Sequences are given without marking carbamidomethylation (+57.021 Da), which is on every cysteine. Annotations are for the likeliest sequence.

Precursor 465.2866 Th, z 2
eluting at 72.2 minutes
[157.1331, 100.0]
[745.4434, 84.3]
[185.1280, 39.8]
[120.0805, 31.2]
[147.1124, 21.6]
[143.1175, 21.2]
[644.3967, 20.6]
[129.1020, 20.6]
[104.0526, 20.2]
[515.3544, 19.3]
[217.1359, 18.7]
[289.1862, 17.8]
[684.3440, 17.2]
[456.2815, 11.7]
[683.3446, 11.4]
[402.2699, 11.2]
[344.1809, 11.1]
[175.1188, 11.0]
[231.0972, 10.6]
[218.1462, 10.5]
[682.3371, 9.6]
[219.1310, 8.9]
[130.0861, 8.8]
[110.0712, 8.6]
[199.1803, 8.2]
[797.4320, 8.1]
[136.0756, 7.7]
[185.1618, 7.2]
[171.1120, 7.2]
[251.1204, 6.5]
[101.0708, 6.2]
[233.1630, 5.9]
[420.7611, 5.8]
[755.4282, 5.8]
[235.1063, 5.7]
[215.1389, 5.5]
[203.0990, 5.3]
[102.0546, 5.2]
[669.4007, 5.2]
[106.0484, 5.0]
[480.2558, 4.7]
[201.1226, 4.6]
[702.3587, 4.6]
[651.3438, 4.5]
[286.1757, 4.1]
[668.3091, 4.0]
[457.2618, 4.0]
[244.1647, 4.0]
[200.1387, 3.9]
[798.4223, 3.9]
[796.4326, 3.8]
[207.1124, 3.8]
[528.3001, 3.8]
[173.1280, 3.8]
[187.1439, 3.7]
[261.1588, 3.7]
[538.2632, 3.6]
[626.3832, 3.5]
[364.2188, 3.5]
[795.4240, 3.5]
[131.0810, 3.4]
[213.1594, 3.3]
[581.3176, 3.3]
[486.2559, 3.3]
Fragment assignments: 102.0546 [imm E], 129.1020 [y1-H2O], 130.0861 [y1-NH3], 147.1124 [y1], 157.1331 [a2], 185.1280 [b2], 187.1439 [int. LT-CO], 200.1387 [y2-H2O], 201.1226 [y2-NH3], 215.1389 [int. LT], 218.1462 [y2], 231.0972 [int. TE], 286.1757 [b3], 289.1862 [y3], 344.1809 [int. LTE], 364.2188 [y7-H2O^2+], 402.2699 [y4], 420.7611 [y8-H2O^2+], 456.2815 [parent-H2O^2+], 457.2618 [int. LTEL], 515.3544 [y5], 528.3001 [b5], 626.3832 [y6-H2O], 644.3967 [y6], 745.4434 [y7]
Sequences that fit:
1. ALTELIAAK, 0.99
PTMs: none; Elemental formula: C42H76N10O13; Calculated monoisotopic mass: 928.5593 Da; Matched intensity: 59%; Bond coverage: 7 of 8; From protein: Homoserine dehydrogenase (hom2, Q1M9E6); Location: 17-25; Species: Rhizobium johnstonii; Measured neutral mass: 928.559 Da; Stretches of unproven order: A1-L2

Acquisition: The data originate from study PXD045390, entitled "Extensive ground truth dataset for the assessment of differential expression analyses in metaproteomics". The protein sample was treated with trypsin for digestion. MS/MS on Orbitrap Exploris 480, fragmentation by HCD.